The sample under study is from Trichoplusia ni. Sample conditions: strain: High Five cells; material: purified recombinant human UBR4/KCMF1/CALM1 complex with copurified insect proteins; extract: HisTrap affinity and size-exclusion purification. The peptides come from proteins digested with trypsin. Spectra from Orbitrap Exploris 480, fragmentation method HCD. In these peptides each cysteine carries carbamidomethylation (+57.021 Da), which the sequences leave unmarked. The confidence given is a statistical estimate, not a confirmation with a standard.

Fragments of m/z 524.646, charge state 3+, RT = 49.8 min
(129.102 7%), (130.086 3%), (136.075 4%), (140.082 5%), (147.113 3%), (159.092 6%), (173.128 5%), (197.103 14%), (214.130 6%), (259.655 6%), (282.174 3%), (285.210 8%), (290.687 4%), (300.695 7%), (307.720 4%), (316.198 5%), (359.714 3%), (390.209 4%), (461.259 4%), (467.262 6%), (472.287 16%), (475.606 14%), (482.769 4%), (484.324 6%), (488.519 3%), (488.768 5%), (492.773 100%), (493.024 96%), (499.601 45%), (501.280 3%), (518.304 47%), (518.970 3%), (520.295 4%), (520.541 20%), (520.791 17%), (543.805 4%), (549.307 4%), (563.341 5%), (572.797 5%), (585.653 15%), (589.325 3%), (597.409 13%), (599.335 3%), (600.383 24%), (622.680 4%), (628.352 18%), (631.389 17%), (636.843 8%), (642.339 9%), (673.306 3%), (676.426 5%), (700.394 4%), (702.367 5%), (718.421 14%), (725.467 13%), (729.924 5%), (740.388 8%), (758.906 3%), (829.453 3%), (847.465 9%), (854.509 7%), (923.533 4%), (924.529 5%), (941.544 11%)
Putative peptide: LTRILQESLGGRTK
Probability: 99%
Chemical formula: C67H122N22O21 | Explained intensity: 25% | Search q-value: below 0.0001 | Order not shown by the fragments: T2-I4, G10-T13
Annotation:
y1 147.113
y5 518.304
y5++ 259.655
y6 631.389
y6++ 316.198
y7 718.421
y7++ 359.714
y8 847.465
y13++ 729.924
b4 484.324
b5 597.409
b6 725.467
b7 854.509
b8 941.544
y1-H2O 129.102
y1-NH3 130.086
y5-NH3 501.280
y8-H2O 829.453
b8-H2O 923.533
p-NH3+++ 518.970